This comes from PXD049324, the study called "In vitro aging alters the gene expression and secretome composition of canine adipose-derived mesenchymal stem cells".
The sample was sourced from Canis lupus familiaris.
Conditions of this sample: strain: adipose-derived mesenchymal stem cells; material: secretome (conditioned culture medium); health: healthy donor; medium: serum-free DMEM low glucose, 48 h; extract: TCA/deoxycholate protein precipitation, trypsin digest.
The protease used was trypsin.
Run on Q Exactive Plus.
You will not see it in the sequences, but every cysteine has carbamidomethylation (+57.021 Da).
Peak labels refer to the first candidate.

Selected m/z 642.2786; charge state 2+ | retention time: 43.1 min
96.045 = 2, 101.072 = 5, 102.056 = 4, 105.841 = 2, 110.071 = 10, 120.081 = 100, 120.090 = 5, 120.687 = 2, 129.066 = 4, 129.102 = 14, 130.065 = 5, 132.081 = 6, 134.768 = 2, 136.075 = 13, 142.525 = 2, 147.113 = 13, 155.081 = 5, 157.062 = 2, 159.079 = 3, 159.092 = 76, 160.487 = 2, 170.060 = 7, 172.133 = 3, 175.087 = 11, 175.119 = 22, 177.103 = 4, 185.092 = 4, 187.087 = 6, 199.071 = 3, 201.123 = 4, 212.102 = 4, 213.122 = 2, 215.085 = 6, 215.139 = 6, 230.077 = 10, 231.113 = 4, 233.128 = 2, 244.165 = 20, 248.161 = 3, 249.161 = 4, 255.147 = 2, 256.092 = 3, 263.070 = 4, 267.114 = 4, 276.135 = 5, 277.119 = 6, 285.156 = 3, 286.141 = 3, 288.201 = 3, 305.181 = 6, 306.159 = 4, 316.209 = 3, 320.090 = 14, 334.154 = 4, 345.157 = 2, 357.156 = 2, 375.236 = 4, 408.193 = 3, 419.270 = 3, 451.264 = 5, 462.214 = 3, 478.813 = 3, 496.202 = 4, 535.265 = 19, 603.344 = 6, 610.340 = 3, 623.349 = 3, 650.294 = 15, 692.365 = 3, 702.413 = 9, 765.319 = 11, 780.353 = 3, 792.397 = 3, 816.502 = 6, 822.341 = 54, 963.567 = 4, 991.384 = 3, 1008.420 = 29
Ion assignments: 175.12: y(1) +R, 288.20: y(2) +L, 375.24: y(3) +S, 535.27: y(4) +C, 650.29: y(5) +D, 765.32: y(6) +D, 822.34: y(7) +G, 1008.42: y(8) +W, 129.07: b(2) +AG, 276.14: b(3) +F, 462.21: b(4) +W, 496.20: y(8)-NH3^2, 101.07: a(2), 201.12: SL internal, 306.16: FW-CO internal, 334.15: FW internal, 120.08: imm(F), 159.09: imm(W)
First choice: AGFWGDDCSLR
Conf.: 99%
Modifications: only the fixed ones
Calculated monoisotopic mass: 1282.5401 Da
Share of listed intensity explained: 55%
Bond coverage: 9 of 10
Measured neutral mass: 1282.543 Da
Residues the ladder does not order: A1-G2
Probably mixed in: GDM[Oxidation]FLVANLGTK (2+), giving 147.11: y(1), 248.16: y(2), 305.18: y(3), 320.09: b(3), 603.34: y(6), 702.41: y(7)